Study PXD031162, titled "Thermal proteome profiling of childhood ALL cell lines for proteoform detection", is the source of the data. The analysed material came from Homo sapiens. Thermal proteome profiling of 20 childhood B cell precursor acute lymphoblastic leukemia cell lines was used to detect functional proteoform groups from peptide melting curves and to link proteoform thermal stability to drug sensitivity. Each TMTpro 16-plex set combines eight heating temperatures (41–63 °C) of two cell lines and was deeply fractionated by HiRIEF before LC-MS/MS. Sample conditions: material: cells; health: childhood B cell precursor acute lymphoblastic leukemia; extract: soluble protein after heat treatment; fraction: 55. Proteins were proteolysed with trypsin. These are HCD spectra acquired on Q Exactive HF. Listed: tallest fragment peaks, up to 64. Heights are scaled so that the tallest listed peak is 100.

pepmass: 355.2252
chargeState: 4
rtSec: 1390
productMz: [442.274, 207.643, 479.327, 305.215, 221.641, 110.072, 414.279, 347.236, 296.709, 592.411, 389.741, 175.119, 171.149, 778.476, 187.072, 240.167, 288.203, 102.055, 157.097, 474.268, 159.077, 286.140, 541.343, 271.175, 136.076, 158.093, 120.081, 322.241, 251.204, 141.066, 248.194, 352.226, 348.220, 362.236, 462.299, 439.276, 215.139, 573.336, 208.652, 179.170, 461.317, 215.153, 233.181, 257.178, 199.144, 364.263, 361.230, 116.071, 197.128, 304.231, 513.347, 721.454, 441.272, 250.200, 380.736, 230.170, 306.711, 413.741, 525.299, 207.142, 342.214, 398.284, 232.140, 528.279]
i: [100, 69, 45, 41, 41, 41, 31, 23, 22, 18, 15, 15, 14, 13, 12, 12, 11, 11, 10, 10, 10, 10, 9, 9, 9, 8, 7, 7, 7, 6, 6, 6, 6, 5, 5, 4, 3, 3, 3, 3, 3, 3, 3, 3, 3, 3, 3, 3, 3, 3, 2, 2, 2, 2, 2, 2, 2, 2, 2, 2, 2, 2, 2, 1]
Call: (+304.21)-HVVQAQK(+304.21)
Certainty: 70%
Neutral mass: 1416.872 Da
Peak labels: 778.48 -> y4, 389.74 -> y4^2+, 439.28 -> y5^2+, 442.27 -> b1, 221.64 -> b1^2+, 541.34 -> b2, 271.18 -> b2^2+, 414.28 -> a1, 513.35 -> a2, 110.07 -> immonium H, 305.22 -> tag ion